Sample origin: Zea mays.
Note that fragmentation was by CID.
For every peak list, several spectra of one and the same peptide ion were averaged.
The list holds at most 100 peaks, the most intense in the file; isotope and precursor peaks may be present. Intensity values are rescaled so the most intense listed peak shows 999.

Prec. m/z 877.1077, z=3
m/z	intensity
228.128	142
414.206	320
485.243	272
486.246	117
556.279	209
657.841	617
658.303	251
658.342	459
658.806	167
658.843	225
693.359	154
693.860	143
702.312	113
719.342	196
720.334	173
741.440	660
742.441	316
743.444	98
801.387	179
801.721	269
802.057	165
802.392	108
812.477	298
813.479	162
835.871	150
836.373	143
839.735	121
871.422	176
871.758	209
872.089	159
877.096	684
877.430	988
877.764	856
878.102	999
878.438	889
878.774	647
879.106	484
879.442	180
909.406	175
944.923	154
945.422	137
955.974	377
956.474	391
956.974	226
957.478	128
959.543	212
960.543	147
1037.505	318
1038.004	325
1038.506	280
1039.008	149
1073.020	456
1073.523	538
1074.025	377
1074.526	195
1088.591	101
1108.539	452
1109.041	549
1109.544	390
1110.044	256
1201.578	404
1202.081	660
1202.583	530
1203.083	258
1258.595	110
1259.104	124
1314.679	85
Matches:
1) INWAAYPHYQAPEEFAPIVLDGK [99%]
PTMs: none
Elemental formula: C125H177N29O34
Share of listed intensity explained: 89%
Backbone bonds with an ion: 12 of 22
Stretches of unproven order: P7-Q10, P12-E13, P17-K23
Labelled peaks:
228.128  b2
414.206  b3
485.243  b4
486.246  b4 isotope
556.279  b5
657.841  y12²⁺
658.303  b11²⁺
658.342  y12²⁺ isotope
658.806  b11²⁺ isotope
658.843  y12²⁺ 2nd isotope
693.359  y13²⁺
693.860  y13²⁺ isotope
702.312  b6-NH3
719.342  b6
720.334  b6 isotope
741.440  y7
742.441  y7 isotope
743.444  y7 2nd isotope
801.387  y21³⁺
801.721  y21³⁺ isotope
802.057  y21³⁺ 2nd isotope
802.392  y21³⁺ 3rd isotope
812.477  y8
813.479  y8 isotope
835.871  b14²⁺
836.373  b14²⁺ isotope
871.422  prec-NH3³⁺
871.758  prec-NH3³⁺ isotope
872.089  prec-NH3³⁺ 2nd isotope
877.096  prec³⁺
877.430  prec³⁺ isotope
877.764  prec³⁺ 2nd isotope
878.102  prec³⁺ 3rd isotope
909.406  b15²⁺
944.923  b16²⁺
945.422  b16²⁺ isotope
955.974  y17²⁺
956.474  y17²⁺ isotope
956.974  y17²⁺ 2nd isotope
957.478  y17²⁺ 3rd isotope
959.543  y9
960.543  y9 isotope
1037.505  y18²⁺
1038.004  y18²⁺ isotope
1038.506  y18²⁺ 2nd isotope
1039.008  y18²⁺ 3rd isotope
1073.020  y19²⁺
1073.523  y19²⁺ isotope
1074.025  y19²⁺ 2nd isotope
1074.526  y19²⁺ 3rd isotope
1088.591  y10
1108.539  y20²⁺
1109.041  y20²⁺ isotope
1109.544  y20²⁺ 2nd isotope
1110.044  y20²⁺ 3rd isotope
1201.578  y21²⁺
1202.081  y21²⁺ isotope
1202.583  y21²⁺ 2nd isotope
1203.083  y21²⁺ 3rd isotope
1258.595  y22²⁺
1259.104  y22²⁺ isotope
1314.679  y12